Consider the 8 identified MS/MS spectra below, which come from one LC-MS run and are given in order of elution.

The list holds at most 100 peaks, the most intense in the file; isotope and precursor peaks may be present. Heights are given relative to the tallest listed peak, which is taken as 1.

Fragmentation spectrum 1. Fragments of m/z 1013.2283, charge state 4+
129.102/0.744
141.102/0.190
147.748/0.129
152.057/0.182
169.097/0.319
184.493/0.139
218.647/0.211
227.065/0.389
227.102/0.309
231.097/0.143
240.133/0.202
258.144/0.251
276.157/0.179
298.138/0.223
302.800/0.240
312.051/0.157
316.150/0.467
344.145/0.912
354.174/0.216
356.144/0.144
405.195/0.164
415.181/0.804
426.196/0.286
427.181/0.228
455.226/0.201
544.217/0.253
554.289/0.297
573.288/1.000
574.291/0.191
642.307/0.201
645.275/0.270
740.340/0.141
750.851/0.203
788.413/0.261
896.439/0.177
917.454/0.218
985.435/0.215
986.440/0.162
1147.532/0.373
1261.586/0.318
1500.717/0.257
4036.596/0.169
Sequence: (+42.01)-SDVAETKPDPATNAPEAQKPEETTPAANTEESKPAEEK
How sure: 0.90
Modifications: acetylation on the N-terminus | Matched intensity: 87% | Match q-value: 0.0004 | Order not shown by the fragments: S1-V3, K7-D9, P10-E21, E22-T24, P25-A27, T29-E30, S32-K33, P34-A35, E37-K38
Peak identities: y5 (573.29), b3 (344.15), b4 (415.18), y1-H2O (129.10), a3 (316.15), b2-H2O (227.07), y10 (1147.53), internal-PA (169.10), y11 (1261.59), internal-PE (227.10), internal-PEAQK (554.29), internal-PEAQ (426.20), b6 (645.28), y7 (788.41), y14 (1500.72), b5 (544.22), y2-H2O (258.14), internal-PAEE (427.18), internal-APE (298.14), y8 (917.45), internal-PAAN (354.17), b9 (985.44), y14++ (750.85), internal-PAA (240.13), internal-PATNA (455.23), y5 13C (574.29), internal-PA-CO (141.10), y2 (276.16), y3 (405.20), b9 13C (986.44), internal-PEE (356.14), internal-ET (231.10), b21+++ (740.34)

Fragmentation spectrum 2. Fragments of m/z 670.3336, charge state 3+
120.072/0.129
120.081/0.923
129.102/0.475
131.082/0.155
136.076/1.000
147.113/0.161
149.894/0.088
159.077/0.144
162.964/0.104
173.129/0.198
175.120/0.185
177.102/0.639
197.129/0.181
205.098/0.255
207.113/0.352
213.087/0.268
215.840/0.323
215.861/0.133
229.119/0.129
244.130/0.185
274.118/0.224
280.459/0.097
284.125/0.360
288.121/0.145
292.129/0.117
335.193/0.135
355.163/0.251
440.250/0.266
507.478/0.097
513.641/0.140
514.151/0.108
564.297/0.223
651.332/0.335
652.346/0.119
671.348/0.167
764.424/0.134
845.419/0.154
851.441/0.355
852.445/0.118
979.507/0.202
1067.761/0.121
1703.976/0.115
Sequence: GFSAEAPDAAIQSLSTQSTK
How sure: 0.90
Modifications: none | Matched intensity: 50% | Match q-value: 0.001 | Order not shown by the fragments: G1-F2, A4-I11, T16-Q17, S18-T19
Peak identities: Imm-F (120.08), a2 (177.10), y1-H2O (129.10), internal-APD (284.13), y8 (851.44), y6 (651.33), b2 (205.10), internal-APDA (355.16), b3-H2O (274.12), y5 (564.30), y9 (979.51), y1 (147.11), internal-SAE (288.12), y3 (335.19), y7 (764.42), y8 13C (852.45), b3 (292.13)

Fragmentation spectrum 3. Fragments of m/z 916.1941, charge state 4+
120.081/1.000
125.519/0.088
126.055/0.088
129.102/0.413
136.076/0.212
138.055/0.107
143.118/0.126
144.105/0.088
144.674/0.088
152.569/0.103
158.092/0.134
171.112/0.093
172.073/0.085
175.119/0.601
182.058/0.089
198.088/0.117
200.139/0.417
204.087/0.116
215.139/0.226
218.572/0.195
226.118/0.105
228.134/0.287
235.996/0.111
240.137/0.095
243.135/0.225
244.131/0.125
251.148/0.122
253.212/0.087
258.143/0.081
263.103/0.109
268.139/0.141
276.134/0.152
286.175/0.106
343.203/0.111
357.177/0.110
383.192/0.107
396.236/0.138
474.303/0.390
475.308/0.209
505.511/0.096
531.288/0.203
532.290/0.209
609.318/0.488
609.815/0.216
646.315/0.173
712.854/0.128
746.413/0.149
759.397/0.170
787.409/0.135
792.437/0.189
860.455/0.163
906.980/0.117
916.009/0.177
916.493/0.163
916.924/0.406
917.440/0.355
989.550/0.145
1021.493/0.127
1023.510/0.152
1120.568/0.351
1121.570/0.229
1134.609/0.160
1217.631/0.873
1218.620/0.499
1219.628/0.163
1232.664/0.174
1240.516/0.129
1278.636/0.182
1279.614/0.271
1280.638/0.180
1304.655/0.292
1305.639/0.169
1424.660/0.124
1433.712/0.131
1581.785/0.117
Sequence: (-17.03)-QRKPGIEGGNAAFDSGGEGTGLFQSPPYNSKQLDR
How sure: 0.90
Modifications: cyclisation to pyroglutamate on the N-terminus | Matched intensity: 45% | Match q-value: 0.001 | Order not shown by the fragments: Q1-R2, P4-E7, G8-D14, S15-Q24, S30-K31, Q32-D34
Peak identities: Imm-F (120.08), y10 (1217.63), y1 (175.12), y10++ (609.32), y9 (1120.57), y11 (1304.66), y9 13C (1121.57), internal-IE-CO (215.14), internal-IE (243.14), y10++ 13C (609.82), Imm-Y (136.08), b5-H2O (532.29), y4 (531.29), b7 (792.44), y7 (860.46), internal-FQ (276.13), y8 (1023.51), y6 (746.41), b2 (268.14), b3 (396.24), y1-NH3 (158.09), b14++ (712.85), internal-GI-CO (143.12), internal-QLD (357.18), internal-FD (263.10), internal-GI (171.11)

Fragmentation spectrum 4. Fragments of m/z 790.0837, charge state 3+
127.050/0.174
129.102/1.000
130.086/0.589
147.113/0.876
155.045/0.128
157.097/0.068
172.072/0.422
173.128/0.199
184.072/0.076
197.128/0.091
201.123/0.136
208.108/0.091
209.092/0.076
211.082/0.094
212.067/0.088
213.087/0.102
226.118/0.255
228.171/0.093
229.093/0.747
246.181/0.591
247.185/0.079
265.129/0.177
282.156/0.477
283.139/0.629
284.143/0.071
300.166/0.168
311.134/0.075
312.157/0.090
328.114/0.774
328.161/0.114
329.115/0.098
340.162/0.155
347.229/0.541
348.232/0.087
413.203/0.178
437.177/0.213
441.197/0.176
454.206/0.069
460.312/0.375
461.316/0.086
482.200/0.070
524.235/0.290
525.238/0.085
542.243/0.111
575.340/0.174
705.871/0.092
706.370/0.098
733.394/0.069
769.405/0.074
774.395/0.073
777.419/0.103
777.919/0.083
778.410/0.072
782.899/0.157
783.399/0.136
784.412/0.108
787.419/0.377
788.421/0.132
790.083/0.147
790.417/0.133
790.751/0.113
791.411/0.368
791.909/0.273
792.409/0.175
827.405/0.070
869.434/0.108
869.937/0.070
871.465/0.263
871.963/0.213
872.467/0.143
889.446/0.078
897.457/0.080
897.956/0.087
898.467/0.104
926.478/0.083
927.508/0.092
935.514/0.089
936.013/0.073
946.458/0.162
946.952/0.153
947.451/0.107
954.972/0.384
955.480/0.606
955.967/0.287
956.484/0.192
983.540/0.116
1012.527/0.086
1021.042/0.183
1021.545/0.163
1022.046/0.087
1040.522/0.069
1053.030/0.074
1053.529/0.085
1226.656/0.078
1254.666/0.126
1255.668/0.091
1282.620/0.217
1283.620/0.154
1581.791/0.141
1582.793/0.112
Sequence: VEGTTLDVIWKELGWFM(+15.99)TVK
How sure: 0.85
Modifications: oxidation on M17 | Matched intensity: 27% | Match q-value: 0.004 | Order not shown by the fragments: V1-V8, I9-W10, K11-G14, W15-M17
Peak identities: y1-H2O (129.10), y1 (147.11), y2 (246.18), y1-NH3 (130.09), y3 (347.23), precursor+++ (790.08), a2 (201.12), precursor+++ 13C (790.42), y10 (1254.67), precursor+++ 13C2 (790.75), precursor-NH3+++ (784.41), y12++ (777.42), y2-H2O (228.17), y10 13C (1255.67), y3 13C (348.23), b18-H2O++ 13C (1053.53), y12++ 13C (777.92), y2 13C (247.19), b18-H2O++ (1053.03), y6 (827.41)

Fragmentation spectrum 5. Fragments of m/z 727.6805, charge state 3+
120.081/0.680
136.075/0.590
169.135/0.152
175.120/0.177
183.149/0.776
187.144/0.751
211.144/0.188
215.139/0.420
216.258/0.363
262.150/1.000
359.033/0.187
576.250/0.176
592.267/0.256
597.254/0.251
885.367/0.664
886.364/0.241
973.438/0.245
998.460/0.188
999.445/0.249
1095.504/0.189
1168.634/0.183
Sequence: YAFPHDELLPISNSYGDSR
How sure: 0.90
Modifications: none | Matched intensity: 66% | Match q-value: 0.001 | Order not shown by the fragments: Y1-L8, S12-D17
Peak identities: y2 (262.15), internal-LP-CO (183.15), Imm-F (120.08), y8 (885.37), Imm-Y (136.08), internal-PHDEL (592.27), b8 (973.44), y8 13C (886.36), y10 (1095.50), y9 (998.46), internal-LP (211.14), y1 (175.12)

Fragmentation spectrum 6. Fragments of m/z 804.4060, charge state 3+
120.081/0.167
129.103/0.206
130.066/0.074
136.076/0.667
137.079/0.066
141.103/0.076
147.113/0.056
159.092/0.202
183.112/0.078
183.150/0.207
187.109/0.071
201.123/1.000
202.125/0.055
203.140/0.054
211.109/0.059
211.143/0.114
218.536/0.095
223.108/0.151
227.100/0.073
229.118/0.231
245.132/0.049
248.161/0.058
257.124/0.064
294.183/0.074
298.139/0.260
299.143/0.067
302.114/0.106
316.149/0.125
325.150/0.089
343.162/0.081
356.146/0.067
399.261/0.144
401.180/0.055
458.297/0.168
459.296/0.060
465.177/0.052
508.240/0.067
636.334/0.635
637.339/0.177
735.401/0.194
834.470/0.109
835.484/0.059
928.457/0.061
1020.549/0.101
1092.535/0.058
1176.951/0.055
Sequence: DLSYWDVQQQKWVVPSGTFK
How sure: 0.90
Modifications: none | Matched intensity: 72% | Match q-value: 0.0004 | Order not shown by the fragments: D1-L2, Y4-K11, P15-T18
Peak identities: a2 (201.12), Imm-Y (136.08), y6 (636.33), b3-H2O (298.14), b2 (229.12), y1-H2O (129.10), Imm-W (159.09), y7 (735.40), y6 13C (637.34), Imm-F (120.08), b3 (316.15), y8 (834.47), internal-WD (302.11), y9 (1020.55), internal-DVQ (343.16), y2 (294.18), b3-H2O 13C (299.14), Imm-Y 13C (137.08), internal-QQ (257.12), b15-NH3++ (928.46), b2-H2O (211.11), y1 (147.11), a2 13C (202.13), internal-WDV (401.18), internal-YWD (465.18)

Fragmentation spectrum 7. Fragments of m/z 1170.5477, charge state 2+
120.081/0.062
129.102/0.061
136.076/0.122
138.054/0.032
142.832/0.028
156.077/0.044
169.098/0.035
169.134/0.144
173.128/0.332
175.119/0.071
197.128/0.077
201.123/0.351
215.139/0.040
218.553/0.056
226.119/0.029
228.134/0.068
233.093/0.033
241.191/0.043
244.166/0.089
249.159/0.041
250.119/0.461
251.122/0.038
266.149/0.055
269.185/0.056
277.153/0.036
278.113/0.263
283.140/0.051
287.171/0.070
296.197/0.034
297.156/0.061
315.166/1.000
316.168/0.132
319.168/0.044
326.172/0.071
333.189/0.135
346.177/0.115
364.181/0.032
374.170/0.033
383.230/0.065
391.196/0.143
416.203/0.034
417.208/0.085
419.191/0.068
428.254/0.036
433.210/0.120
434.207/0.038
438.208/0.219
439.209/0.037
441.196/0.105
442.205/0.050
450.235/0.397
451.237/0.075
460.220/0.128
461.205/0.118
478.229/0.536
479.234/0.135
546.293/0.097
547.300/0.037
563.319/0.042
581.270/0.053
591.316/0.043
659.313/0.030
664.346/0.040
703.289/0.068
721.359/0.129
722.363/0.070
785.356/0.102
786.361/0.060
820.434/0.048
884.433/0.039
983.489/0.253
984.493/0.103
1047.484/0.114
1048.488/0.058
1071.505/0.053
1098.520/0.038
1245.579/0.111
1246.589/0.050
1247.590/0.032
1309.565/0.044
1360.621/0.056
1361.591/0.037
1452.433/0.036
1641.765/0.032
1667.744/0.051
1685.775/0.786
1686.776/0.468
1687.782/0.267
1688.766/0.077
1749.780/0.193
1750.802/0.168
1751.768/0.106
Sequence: SLNYIPVEDFDYVGFGTM(+15.99)TR
How sure: 0.99
Modifications: oxidation on M18 | Matched intensity: 64% | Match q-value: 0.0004 | Order not shown by the fragments: S1-L2, P6-D11, G14-F15, G16-T19
Peak identities: b3 (315.17), y15-CH4SO (1685.78), b4 (478.23), y15-CH4SO 13C (1686.78), a4 (450.24), b2 (201.12), a2 (173.13), y15-CH4SO 13C2 (1687.78), y9-CH4SO (983.49), y15 (1749.78), internal-LNY (391.20), b4 13C (479.23), b3 13C (316.17), y7-CH4SO (721.36), b4-H2O (460.22), Imm-Y (136.08), b4-NH3 (461.21), y9 (1047.48), internal-PVED (441.20), y9-CH4SO 13C (984.49), y7 (785.36), a4 13C (451.24), y1 (175.12), internal-PVE (326.17), y7-CH4SO 13C (722.36), a3 (287.17), internal-PVEDFD (703.29), Imm-F (120.08), b3-H2O (297.16), y7 13C (786.36), y9 13C (1048.49), y12-CH4SO (1360.62), y5 (581.27), y8-CH4SO (820.43), b5 (591.32), a5 (563.32), y8 (884.43), y10-CH4SO (1098.52)

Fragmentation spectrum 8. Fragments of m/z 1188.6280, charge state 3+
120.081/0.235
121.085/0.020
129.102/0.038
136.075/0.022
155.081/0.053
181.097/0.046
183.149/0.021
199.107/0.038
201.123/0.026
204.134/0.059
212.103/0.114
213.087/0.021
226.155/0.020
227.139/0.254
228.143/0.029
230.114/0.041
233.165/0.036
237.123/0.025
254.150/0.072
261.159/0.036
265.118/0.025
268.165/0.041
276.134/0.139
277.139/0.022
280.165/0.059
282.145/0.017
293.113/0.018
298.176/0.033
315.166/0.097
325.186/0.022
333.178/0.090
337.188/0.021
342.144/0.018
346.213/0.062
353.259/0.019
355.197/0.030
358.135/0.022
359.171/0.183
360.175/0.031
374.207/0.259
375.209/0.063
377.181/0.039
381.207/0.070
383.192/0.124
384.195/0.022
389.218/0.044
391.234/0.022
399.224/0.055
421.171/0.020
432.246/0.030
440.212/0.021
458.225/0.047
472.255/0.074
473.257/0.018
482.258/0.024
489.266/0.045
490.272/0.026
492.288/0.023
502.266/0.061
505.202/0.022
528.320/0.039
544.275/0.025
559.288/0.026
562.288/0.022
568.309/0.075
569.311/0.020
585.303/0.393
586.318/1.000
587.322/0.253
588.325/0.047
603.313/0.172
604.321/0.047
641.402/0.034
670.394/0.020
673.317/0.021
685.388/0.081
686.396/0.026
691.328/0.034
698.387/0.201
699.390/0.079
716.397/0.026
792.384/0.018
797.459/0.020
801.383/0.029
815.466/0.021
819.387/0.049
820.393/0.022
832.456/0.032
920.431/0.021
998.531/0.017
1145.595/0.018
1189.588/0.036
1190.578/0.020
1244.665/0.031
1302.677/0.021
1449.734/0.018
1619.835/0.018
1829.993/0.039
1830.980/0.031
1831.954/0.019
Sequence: (+42.01)-ALFQTIVTPTVTYEQPLGLFINNEFVPGVEGK
How sure: 0.99
Modifications: acetylation on the N-terminus | Matched intensity: 87% | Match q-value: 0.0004 | Order not shown by the fragments: A1-L2, T8-Q15, G18-L19, I21-E24, G31-K32
Peak identities: y6 (586.32), b5-H2O (585.30), b3 (374.21), b2 (227.14), y6 13C (587.32), Imm-F (120.08), b6-H2O (698.39), internal-FQT-H2O (359.17), b5 (603.31), internal-FQ (276.13), internal-PGVE (383.19), internal-QT-H2O (212.10), y3-H2O (315.17), y3 (333.18), y7 (685.39), b6-H2O 13C (699.39), y6-H2O (568.31), internal-VPG (254.15), b3 13C (375.21), a3 (346.21), b4 (502.27), internal-VTP-H2O (280.17), y2 (204.13), internal-VTPT (399.22), internal-PG (155.08), b5 13C (604.32), y6 13C2 (588.33), internal-TP-H2O (181.10), y5 (489.27), internal-LFQ (389.22), internal-PLG (268.17), internal-QT (230.11), y17 (1829.99), internal-PLGLF (528.32), internal-FQT (377.18), y1-H2O (129.10), internal-TP (199.11), internal-LF-CO (233.17), internal-LF (261.16), internal-PLGLFI (641.40), internal-PTVTYE (691.33), internal-VTP (298.18), y8 (832.46), internal-FQT-H2O 13C (360.18), y4 (432.25), b2 13C (228.14), y5 13C (490.27), y7 13C (686.40), internal-VT (201.12), b6 (716.40), internal-TY-CO (237.12), internal-TY (265.12), Imm-Y (136.08), internal-NNE (358.14), internal-NNEF (505.20), internal-PGVE 13C (384.20), internal-FQ 13C (277.14), internal-PTVTY (562.29), internal-PGVEG (440.21), b7 (815.47), y12 (1302.68), y6-H2O 13C (569.31), Imm-F 13C (121.09), internal-YEQ (421.17), b7-H2O (797.46), b16 (1831.95), internal-YE (293.11), y13 (1449.73), y15 (1619.84)

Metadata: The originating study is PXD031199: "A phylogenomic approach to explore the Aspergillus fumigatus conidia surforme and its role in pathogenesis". Experimental condition: material: conidial surface peptides (trypsin shaving); medium: potato dextrose agar. Digestion was done with trypsin. The spectra were recorded on Q Exactive HF.